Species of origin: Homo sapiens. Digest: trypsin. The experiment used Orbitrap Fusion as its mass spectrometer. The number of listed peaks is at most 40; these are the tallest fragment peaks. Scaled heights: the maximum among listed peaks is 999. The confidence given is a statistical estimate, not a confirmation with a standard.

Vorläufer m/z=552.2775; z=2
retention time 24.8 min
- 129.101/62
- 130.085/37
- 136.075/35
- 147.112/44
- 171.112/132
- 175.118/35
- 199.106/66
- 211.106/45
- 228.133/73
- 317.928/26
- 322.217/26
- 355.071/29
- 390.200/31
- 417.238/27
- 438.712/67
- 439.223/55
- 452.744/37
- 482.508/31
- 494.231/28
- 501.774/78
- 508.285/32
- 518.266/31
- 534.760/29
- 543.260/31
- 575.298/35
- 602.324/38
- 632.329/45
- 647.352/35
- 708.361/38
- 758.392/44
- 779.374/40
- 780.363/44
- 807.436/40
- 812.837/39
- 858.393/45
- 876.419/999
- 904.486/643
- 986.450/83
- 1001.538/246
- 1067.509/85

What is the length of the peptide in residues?
It contains 9 residues.

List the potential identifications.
{"VQPNFQQDK": 0.99}

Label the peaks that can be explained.
  147.112 y1
  390.200 y3
  518.266 y4
  779.374 y6
  876.419 y7
  438.712 y7++
  228.133 b2
  439.223 b4
  129.101 y1-H2O
  130.085 y1-NH3
  858.393 y7-H2O
  986.450 y8-H2O
  494.231 y8-NH3++
  211.106 b2-NH3

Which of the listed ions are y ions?
y1, y3, y4, y6 and y7.

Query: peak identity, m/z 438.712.
m/z 438.712 corresponds to y7++, i.e. the last 7 residues (PNFQQDK), charge 2+.

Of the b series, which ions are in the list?
b2 and b4.